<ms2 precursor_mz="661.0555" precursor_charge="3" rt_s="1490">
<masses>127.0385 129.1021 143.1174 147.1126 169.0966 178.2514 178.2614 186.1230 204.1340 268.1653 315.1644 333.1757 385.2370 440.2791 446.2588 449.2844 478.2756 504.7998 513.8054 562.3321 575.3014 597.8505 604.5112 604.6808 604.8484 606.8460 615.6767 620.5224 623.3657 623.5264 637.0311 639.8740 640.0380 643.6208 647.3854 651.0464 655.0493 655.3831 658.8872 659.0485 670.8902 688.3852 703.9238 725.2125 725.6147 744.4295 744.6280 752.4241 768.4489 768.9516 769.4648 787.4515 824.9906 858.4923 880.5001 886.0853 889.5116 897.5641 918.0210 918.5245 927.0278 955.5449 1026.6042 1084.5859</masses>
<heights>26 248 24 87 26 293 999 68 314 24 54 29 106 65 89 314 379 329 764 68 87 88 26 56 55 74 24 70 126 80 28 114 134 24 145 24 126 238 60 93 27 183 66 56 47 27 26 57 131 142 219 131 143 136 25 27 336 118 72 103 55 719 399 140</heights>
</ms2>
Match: SPKRATKKEPAVLELEGK (prob. 0.99)
Modified residues: none; Monoisotopic mass: 1980.1368 Da; Error: +4.0 ppm; Explained intensity: 74%; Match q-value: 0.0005; Order not fixed by the main ion series: S1-T6
Annotation:
- 129.10: y1-H2O
- 147.11: y1
- 169.10: internal PA
- 186.12: y2-H2O
- 204.13: y2
- 268.17: internal PAV
- 315.16: y3-H2O
- 333.18: y3
- 385.24: b7^2
- 440.28: b8-H2O^2
- 446.26: y4
- 449.28: b8^2
- 478.28: y9^2
- 504.80: b9-H2O^2
- 513.81: b9^2
- 562.33: b10^2
- 575.30: y5
- 597.85: b11^2
- 606.85: y11^2
- 623.37: b6-H2O
- 647.39: b12^2
- 655.05: p-H2O^3
- 655.38: p-NH3^3
- 670.89: y12^2
- 688.39: y6
- 703.92: b13^2
- 768.45: b14^2
- 768.95: b14^2 iso1
- 769.46: b7
- 787.45: y7
- 824.99: b15^2
- 858.49: y8
- 880.50: b16-H2O^2
- 889.51: b16^2
- 897.56: b8
- 918.02: b17^2
- 918.52: b17^2 iso1
- 955.54: y9
- 1026.60: b9
- 1084.59: y10

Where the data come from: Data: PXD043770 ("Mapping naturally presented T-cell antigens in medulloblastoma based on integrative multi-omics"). Taxon: Homo sapiens. The sample: material: brain tumor tissue; clinical group: medulloblastoma; extract: HLA class II immunoprecipitation (Tü39 and L243). No protease was used to prepare these peptides. Acquisition: HCD on Orbitrap Fusion Lumos.